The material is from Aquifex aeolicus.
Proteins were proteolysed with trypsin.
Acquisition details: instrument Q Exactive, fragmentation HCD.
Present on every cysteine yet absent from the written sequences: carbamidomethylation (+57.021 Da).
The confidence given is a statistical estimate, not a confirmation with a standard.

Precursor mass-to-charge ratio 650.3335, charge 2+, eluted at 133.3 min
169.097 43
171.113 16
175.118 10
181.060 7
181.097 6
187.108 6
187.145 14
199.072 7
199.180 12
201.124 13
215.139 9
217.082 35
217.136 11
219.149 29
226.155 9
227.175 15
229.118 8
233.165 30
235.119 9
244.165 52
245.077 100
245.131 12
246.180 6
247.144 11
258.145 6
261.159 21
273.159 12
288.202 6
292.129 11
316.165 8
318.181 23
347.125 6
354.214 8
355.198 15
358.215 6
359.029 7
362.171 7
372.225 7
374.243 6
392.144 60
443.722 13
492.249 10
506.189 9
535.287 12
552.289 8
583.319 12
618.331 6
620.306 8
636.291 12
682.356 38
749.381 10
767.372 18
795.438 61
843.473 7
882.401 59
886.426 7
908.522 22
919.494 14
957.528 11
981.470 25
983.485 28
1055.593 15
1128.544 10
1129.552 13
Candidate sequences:
  DEFILFYQPK [high]
Formula: C64H90N12O17; Theoretical neutral mass: 1298.6547 Da; Intensity explained: 40%; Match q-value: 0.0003; Taxon: Aquifex aeolicus; Order not shown by the fragments: D1-E2, P9-K10
Interpreted peaks: 217.082 [a2], 226.155 [y2-H2O], 244.165 [y2], 245.077 [b2], 354.214 [y3-H2O], 355.198 [y3-NH3], 372.225 [y3], 374.243 [internal FIL], 392.144 [b3], 535.287 [y4], 682.356 [y5], 795.438 [y6], 908.522 [y7], 1055.593 [y8]